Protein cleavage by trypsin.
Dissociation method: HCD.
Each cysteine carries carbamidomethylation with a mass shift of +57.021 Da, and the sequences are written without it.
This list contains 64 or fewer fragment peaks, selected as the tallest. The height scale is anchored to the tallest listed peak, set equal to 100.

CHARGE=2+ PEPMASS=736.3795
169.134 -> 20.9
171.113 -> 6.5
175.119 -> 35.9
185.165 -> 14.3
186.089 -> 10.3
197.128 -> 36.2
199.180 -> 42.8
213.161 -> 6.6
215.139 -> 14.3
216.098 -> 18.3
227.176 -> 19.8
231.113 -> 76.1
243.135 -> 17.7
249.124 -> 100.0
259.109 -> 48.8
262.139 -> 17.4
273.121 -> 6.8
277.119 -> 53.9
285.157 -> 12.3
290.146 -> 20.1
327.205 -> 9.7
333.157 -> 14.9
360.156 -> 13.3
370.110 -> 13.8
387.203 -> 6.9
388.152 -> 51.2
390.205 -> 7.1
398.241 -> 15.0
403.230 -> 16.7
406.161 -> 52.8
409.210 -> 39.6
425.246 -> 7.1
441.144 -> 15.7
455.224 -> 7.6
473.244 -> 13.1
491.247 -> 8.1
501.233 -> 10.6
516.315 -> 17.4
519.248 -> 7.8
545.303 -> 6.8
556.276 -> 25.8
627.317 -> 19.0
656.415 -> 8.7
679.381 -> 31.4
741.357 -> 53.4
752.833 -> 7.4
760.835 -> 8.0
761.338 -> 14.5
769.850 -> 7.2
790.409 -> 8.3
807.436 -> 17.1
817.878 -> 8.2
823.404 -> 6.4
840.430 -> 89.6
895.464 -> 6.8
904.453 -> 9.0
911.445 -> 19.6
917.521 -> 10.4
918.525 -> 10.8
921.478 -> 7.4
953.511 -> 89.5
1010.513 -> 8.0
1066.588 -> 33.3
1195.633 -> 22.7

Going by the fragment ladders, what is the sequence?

A neutral mass of 1470.744 Da follows from the precursor at m/z 736.3795 with charge 2+.

The y ions, taken from the C-terminus, build up from water plus a proton (19.018):
y2 262.139: +243.121 = a gap, perhaps D + K, or R + S
y3 409.210: +147.071 = F
y4 556.276: +147.066 = F
y5 627.317: +71.041 = A
y6 741.357: +114.040 = N
y7 840.430: +99.073 = V
y8 953.511: +113.081 = L/I
y9 1066.588: +113.077 = L/I
y10 1195.633: +129.045 = E
Last y ion to whole peptide (MH+): 276.12 = a gap, perhaps E + F

b series read N-terminus first; origin at a proton (1.007):
b2 277.119: +276.112 = a gap, perhaps E + F
b3 406.161: +129.042 = E
b4 519.248: +113.087 = L/I

Reading, N- to C-terminus: {276.112}ELLVNAFF{243.121} (unresolved stretches are given as masses). Read L as L or I.

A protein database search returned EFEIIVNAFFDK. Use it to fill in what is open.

EF accounts for the 276.112 gap (calc. 276.111).
DK accounts for the 243.121 gap (calc. 243.122).
Its calculated mass is 1470.739 Da, and the precursor gives 1470.744.

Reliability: almost certain
Marked peaks: int(IV-CO) at 185.165, int(NA) at 186.089, int(II-CO) at 199.180, int(IV) at 213.161, int(EI-CO) at 215.139, int(II) at 227.176, int(EI) at 243.135, a2 at 249.124, b2-H2O at 259.109, y2 at 262.139, b2 at 277.119, int(VNA) at 285.157, int(IVN) at 327.205, int(NAF) at 333.157, b3-H2O at 388.152, int(FEI) at 390.205, int(IVNA) at 398.241, b3 at 406.161, y3 at 409.210, a4 at 491.247, b4-H2O at 501.233, b4 at 519.248, y4 at 556.276, y5 at 627.317, y6 at 741.357, y7-NH3 at 823.404, y7 at 840.430, y8 at 953.511, y9 at 1066.588, y10 at 1195.633